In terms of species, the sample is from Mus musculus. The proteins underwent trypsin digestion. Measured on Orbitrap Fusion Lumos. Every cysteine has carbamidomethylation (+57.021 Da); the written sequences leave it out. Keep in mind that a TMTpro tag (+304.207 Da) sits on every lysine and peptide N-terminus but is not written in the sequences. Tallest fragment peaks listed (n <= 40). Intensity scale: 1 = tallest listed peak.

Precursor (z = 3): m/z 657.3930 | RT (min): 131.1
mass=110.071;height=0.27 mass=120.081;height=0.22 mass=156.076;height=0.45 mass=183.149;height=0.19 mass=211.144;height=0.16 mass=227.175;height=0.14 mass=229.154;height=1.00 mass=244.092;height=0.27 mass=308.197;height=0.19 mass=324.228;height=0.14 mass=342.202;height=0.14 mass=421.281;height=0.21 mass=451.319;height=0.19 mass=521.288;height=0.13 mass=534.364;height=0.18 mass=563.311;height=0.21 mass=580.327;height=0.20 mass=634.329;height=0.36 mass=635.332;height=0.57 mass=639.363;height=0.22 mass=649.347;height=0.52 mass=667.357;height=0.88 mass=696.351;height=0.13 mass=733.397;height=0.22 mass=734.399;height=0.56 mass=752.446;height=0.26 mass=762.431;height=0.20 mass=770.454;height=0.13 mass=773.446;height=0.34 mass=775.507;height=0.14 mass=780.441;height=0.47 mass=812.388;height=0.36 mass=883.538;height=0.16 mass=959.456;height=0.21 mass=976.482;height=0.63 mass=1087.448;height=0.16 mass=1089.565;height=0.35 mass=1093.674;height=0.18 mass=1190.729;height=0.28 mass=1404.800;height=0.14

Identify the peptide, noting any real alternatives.
1) TSSSIPPIILLQFLH (99%)

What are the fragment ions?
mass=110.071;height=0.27[immonium H] mass=120.081;height=0.22[immonium F] mass=156.076;height=0.45[y1] mass=183.149;height=0.19[?] mass=211.144;height=0.16[?] mass=227.175;height=0.14[?] mass=229.154;height=1.00[?] mass=244.092;height=0.27[?] mass=308.197;height=0.19[internal IPP] mass=324.228;height=0.14[internal PII] mass=342.202;height=0.14[?] mass=421.281;height=0.21[internal IPPI] mass=451.319;height=0.19[?] mass=521.288;height=0.13[?] mass=534.364;height=0.18[internal PPIIL] mass=563.311;height=0.21[?] mass=580.327;height=0.20[b3] mass=634.329;height=0.36[?] mass=635.332;height=0.57[?] mass=639.363;height=0.22[a4] mass=649.347;height=0.52[b4-H2O] mass=667.357;height=0.88[b4] mass=696.351;height=0.13[?] mass=733.397;height=0.22[?] mass=734.399;height=0.56[?] mass=752.446;height=0.26[a5] mass=762.431;height=0.20[b5-H2O] mass=770.454;height=0.13[y6] mass=773.446;height=0.34[?] mass=775.507;height=0.14[?] mass=780.441;height=0.47[b5] mass=812.388;height=0.36[?] mass=883.538;height=0.16[y7] mass=959.456;height=0.21[?] mass=976.482;height=0.63[?] mass=1087.448;height=0.16[?] mass=1089.565;height=0.35[?] mass=1093.674;height=0.18[y9] mass=1190.729;height=0.28[y10] mass=1404.800;height=0.14[?]

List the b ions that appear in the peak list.
b3, b4 and b5.

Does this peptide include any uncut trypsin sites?
Zero.

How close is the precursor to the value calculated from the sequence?
The expected m/z is 657.3930, making the error -0.1 ppm.